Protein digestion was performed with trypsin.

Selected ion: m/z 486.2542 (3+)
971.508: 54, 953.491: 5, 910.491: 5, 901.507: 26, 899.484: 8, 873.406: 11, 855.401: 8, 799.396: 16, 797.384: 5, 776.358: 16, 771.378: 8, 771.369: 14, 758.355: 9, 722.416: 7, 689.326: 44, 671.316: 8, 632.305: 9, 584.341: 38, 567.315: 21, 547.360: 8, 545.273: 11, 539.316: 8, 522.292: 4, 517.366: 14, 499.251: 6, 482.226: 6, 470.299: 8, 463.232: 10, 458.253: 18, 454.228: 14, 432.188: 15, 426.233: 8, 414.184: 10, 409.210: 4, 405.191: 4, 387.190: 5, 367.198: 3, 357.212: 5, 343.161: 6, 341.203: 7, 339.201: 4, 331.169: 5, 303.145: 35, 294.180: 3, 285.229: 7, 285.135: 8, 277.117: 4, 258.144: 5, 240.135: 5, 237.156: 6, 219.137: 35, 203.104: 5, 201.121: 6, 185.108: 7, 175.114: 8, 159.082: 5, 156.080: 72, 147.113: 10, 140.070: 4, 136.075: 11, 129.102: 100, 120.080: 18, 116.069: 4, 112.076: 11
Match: IKLDNPSGSLEFH, 95%
Elemental formula: C65H101N17O21 | Theoretical neutral mass: 1455.7358 Da | Matched intensity: 33% | Backbone bonds with an ion: 8 of 12 | Termini: one end was not made by the enzyme
Assigned peaks:
- y_2, 303.145
- y_3, 432.188
- y_4, 545.273
- y_5, 632.305
- y_6, 689.326
- y_7, 776.358
- y_8, 873.406
- b_4, 470.299
- b_5, 584.341
- b_6++, 341.203
- y_2-H2O, 285.135
- y_6-H2O, 671.316
- y_8-H2O, 855.401
- b_5-NH3, 567.315
- internal GSL-H2O, 240.135
- internal GSL, 258.144
- internal LDN, 343.161
- internal KLD, 357.212
- internal GSLE, 387.190
- immonium F, 120.080